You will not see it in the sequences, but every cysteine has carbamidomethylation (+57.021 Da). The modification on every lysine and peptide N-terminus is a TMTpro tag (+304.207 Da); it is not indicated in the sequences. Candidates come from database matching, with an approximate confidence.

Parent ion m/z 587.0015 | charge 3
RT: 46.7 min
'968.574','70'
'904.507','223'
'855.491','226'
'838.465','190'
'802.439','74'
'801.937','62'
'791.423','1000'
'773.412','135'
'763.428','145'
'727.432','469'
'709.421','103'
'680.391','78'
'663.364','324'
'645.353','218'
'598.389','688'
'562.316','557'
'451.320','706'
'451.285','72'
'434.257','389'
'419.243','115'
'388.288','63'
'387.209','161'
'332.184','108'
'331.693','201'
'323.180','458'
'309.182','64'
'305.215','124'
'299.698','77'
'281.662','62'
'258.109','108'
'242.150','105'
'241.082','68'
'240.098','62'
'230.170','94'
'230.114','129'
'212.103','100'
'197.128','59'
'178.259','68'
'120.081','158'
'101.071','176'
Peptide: EQTQIQEFK - 0.99
Mods: only the fixed ones | Elemental formula: C66[13C]14H129N15[15N]4O24 | Mass error: +1.0 ppm | Matched intensity: 80% | Neutral mass: 1757.983 Da | Specificity: one end was not made by the enzyme
Fragment ions: 451.32 -> y_1 | 598.39 -> y_2 | 299.70 -> y_2++ | 727.43 -> y_3 | 855.49 -> y_4 | 968.57 -> y_5 | 434.26 -> b_1 | 562.32 -> b_2 | 663.36 -> b_3 | 791.42 -> b_4 | 904.51 -> b_5 | 709.42 -> y_3-H2O | 838.47 -> y_4-NH3 | 419.24 -> y_4-H2O++ | 645.35 -> b_3-H2O | 773.41 -> b_4-H2O | 763.43 -> a_4 | 212.10 -> internal-QT-H2O | 230.11 -> internal-QT | 240.10 -> internal-QE-H2O | 242.15 -> internal-QI | 258.11 -> internal-QE | 101.07 -> immonium Q | 120.08 -> immonium F | 305.22 -> tag ion

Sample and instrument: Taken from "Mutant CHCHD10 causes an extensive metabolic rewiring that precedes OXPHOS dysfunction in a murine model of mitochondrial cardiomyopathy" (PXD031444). Source species: Mus musculus. enzyme=trypsin. Instrument and fragmentation method: Orbitrap Fusion Lumos, HCD.